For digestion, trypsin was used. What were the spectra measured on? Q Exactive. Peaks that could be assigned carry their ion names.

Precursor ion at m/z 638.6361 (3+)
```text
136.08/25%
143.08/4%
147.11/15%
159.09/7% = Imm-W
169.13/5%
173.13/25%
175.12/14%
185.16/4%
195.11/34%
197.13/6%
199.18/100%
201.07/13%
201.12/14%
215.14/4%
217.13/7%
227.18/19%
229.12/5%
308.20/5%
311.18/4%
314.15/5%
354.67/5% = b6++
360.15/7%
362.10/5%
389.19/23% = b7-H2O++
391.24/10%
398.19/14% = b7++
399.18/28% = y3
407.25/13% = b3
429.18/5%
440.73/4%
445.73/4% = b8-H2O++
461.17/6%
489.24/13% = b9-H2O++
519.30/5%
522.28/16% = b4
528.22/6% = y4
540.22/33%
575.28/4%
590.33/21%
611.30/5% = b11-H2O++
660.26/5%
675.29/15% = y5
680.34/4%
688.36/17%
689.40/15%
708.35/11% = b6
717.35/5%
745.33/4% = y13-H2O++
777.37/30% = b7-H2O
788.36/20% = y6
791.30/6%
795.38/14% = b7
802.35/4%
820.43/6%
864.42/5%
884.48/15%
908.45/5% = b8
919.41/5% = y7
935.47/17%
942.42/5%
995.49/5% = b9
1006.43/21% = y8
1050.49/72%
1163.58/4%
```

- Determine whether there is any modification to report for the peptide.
  Yes, record deamidation on N4.

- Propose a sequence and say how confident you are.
  1) RIHN(+0.98)GESISMLFEHGW - almost certain

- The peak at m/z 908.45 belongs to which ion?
  At m/z 908.45: b8, corresponding to the first 8 residues (RIHNGESI), charge 1+.

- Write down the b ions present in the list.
  b3, b4, b6, b7, b8 and b9.